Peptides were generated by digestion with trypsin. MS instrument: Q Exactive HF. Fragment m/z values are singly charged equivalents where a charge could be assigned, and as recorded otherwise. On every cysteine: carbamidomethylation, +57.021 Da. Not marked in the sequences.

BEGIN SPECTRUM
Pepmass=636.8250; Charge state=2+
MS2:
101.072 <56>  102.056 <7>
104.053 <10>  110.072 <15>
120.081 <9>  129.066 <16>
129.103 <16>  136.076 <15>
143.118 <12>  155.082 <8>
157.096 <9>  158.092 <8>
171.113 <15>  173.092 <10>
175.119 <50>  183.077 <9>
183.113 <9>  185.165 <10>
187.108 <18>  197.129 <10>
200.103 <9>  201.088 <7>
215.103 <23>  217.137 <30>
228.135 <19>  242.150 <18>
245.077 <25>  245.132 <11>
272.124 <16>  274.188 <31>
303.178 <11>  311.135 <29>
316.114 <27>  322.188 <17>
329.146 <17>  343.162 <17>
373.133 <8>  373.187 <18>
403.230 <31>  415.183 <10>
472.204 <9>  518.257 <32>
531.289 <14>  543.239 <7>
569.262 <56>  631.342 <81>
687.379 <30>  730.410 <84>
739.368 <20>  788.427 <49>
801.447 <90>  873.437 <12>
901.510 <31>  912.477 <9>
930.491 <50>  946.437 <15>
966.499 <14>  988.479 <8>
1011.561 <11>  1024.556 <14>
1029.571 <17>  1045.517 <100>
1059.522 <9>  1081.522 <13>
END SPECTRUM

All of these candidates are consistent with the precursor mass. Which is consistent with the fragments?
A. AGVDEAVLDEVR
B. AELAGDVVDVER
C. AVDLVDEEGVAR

A (AGVDEAVLDEVR). Per candidate, the matched b and y ions number 14 for A, 4 for B and 3 for C.

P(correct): 0.99
Labelled peaks: a2 at 101.072, immonium E at 102.056, b2 at 129.066, internal-GV-CO at 129.103, internal-AV-CO at 143.118, internal-GV at 157.096, y1-NH3 at 158.092, internal-AV at 171.113, internal-EA-CO at 173.092, y1 at 175.119, internal-EA-H2O at 183.077, internal-VD-CO at 187.108, internal-EA at 201.088, internal-VD at 215.103, b3 at 228.135, internal-DE at 245.077, internal-GVD at 272.124, y2 at 274.188, internal-DEA at 316.114, b4 at 343.162, y3 at 403.230, internal-VDEA at 415.183, b5 at 472.204, y4 at 518.257, b6 at 543.239, y5 at 631.342, y6 at 730.410, y7 at 801.447, y8-H2O at 912.477, y8 at 930.491, y9 at 1045.517